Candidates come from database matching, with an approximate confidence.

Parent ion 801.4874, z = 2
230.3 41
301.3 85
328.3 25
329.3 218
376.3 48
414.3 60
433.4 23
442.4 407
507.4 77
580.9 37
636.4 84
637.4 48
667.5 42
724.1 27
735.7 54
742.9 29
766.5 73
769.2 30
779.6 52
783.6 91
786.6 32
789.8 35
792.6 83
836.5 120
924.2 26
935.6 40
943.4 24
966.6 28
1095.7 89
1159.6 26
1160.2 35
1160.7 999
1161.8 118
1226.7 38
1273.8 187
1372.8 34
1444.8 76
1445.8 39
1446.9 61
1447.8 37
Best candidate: [TMT6plex]-VIPQVTVEMK[TMT6plex] [secure, 99%]
Elemental formula: C67[13C]8H130N14[15N]2O19S
Calculated monoisotopic mass: 1600.9628 Da
Precursor error: -1.6 ppm
Explained intensity: 77%
Cleavages seen: 7 of 9
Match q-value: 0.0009
From protein: DNA topoisomerase 2-alpha (Top2a, Q01320)
Order not shown by the fragments: P3-Q4, T6-V7
Identified fragments: 376.3 is y1; 507.4 is y2; 636.4 is y3; 836.5 is y5; 935.6 is y6; 1160.7 is y8; 580.9 is y8++; 1273.8 is y9; 329.3 is b1; 442.4 is b2; 667.5 is b4; 766.5 is b5; 966.6 is b7; 1095.7 is b8; 1226.7 is b9; 301.3 is a1; 414.3 is a2; 792.6 is parent-H2O++; 1161.8 is y8 isotope

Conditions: The biological material was derived from Mus musculus. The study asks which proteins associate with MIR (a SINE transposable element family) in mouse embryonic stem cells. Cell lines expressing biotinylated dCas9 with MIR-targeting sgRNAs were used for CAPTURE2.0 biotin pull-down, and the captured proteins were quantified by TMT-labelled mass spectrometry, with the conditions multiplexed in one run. Experimental condition: strain: embryonic stem cells; material: cells; extract: CAPTURE2.0 biotin pull-down (biotinylated dCas9 with MIR-targeting sgRNAs). Proteolytic enzyme: trypsin. Peptides were fragmented with CID and the spectra were recorded on Orbitrap Eclipse. Fragments were measured at unit resolution, so match them within 0.5 m/z.